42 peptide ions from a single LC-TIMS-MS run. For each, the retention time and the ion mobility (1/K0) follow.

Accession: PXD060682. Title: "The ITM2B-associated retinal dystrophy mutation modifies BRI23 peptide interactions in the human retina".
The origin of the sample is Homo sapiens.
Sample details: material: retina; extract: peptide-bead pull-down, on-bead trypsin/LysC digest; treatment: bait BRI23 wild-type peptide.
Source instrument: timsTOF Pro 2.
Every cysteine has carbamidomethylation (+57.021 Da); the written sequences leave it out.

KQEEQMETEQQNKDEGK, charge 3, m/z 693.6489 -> 1/K0 0.887, RT 5.1 min
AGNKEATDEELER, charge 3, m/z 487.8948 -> 1/K0 0.755, RT 7.7 min
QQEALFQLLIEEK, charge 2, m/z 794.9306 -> 1/K0 1.080, RT 42.0 min
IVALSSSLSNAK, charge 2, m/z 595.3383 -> 1/K0 0.941, RT 20.7 min
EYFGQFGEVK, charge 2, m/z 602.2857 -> 1/K0 0.922, RT 26.7 min
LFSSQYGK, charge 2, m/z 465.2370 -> 1/K0 0.799, RT 13.4 min
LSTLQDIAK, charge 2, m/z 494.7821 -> 1/K0 0.830, RT 19.9 min
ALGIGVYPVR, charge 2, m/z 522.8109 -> 1/K0 0.877, RT 28.9 min
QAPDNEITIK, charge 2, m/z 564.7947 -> 1/K0 0.880, RT 14.9 min
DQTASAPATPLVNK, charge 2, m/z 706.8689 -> 1/K0 0.996, RT 15.7 min
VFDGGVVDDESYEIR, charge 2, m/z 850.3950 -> 1/K0 1.084, RT 27.6 min
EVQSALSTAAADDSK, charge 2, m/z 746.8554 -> 1/K0 1.017, RT 14.1 min
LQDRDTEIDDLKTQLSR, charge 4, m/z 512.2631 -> 1/K0 0.819, RT 25.1 min
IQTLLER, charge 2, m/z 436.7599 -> 1/K0 0.794, RT 17.9 min
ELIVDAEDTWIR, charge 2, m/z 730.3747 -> 1/K0 1.013, RT 35.4 min
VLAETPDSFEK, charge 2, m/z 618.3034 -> 1/K0 0.931, RT 18.3 min
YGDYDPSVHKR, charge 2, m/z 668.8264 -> 1/K0 0.934, RT 8.0 min
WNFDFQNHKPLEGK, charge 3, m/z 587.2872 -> 1/K0 0.852, RT 27.3 min
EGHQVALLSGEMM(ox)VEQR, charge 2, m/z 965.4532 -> 1/K0 1.156, RT 30.0 min
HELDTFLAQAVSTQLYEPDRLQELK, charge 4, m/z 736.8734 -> 1/K0 0.990, RT 40.5 min
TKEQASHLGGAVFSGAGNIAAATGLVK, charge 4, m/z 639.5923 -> 1/K0 0.992, RT 33.2 min
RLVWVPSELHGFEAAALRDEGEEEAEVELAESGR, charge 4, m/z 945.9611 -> 1/K0 1.158, RT 39.5 min
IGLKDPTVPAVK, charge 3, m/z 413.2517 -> 1/K0 0.827, RT 19.4 min
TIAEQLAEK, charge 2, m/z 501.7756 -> 1/K0 0.840, RT 15.2 min
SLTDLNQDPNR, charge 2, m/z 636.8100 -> 1/K0 0.917, RT 14.0 min
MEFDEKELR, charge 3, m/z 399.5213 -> 1/K0 0.750, RT 18.1 min
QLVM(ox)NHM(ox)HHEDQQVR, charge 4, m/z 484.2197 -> 1/K0 0.793, RT 5.2 min
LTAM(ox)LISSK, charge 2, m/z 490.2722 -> 1/K0 0.839, RT 17.0 min
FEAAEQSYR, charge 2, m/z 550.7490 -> 1/K0 0.872, RT 11.1 min
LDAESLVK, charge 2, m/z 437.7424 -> 1/K0 0.791, RT 20.1 min
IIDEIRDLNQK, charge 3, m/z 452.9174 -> 1/K0 0.779, RT 19.6 min
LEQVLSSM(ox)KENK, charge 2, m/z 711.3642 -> 1/K0 1.027, RT 9.7 min
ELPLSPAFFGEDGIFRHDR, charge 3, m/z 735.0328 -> 1/K0 0.945, RT 39.6 min
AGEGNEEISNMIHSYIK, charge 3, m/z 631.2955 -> 1/K0 0.928, RT 35.7 min
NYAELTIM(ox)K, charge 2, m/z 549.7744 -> 1/K0 0.886, RT 19.7 min
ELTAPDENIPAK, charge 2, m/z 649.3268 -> 1/K0 0.945, RT 16.8 min
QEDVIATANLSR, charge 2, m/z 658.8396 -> 1/K0 0.958, RT 19.6 min
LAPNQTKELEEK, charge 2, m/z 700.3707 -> 1/K0 1.011, RT 10.0 min
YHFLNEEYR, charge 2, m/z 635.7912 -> 1/K0 0.946, RT 19.7 min
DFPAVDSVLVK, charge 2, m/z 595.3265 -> 1/K0 0.906, RT 34.5 min
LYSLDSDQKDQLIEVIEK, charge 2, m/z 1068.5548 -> 1/K0 1.233, RT 35.1 min
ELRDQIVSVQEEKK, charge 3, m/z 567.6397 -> 1/K0 0.871, RT 14.4 min